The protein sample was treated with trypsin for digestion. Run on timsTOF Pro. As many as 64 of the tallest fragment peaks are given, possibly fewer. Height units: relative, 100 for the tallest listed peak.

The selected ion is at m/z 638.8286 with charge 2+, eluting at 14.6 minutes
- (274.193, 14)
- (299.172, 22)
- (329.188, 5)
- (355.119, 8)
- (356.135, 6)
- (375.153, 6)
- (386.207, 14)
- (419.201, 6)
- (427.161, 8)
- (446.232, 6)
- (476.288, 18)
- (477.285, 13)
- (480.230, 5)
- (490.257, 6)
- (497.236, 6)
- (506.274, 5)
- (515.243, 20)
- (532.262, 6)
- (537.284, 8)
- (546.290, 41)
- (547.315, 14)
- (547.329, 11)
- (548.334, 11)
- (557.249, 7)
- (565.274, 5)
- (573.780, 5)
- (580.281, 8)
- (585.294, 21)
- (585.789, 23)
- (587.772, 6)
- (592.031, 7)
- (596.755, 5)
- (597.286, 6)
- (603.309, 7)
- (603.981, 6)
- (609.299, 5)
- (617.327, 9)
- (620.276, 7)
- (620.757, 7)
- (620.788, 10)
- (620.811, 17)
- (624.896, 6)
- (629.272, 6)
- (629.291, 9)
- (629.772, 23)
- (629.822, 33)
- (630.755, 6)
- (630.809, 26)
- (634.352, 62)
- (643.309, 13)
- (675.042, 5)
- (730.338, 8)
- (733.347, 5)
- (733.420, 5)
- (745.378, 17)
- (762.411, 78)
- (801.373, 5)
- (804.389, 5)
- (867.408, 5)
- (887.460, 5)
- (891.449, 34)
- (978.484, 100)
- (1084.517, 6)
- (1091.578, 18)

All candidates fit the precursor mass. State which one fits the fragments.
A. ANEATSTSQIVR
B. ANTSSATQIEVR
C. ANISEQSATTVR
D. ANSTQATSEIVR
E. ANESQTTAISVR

Option C, ANISEQSATTVR.

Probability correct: 99%
Ions assigned: 274.193 y(2), 299.172 b(3), 386.207 b(4), 446.232 y(8)++, 476.288 y(4), 497.236 b(5)-H2O, 515.243 b(5), 537.284 y(10)-H2O++, 546.290 y(10)++, 547.315 y(5), 603.309 y(11)++, 617.327 y(6)-NH3, 629.822 parent-H2O++, 634.352 y(6), 643.309 b(6), 730.338 b(7), 745.378 y(7)-NH3, 762.411 y(7), 801.373 b(8), 891.449 y(8), 978.484 y(9), 1084.517 b(11)-H2O, 1091.578 y(10)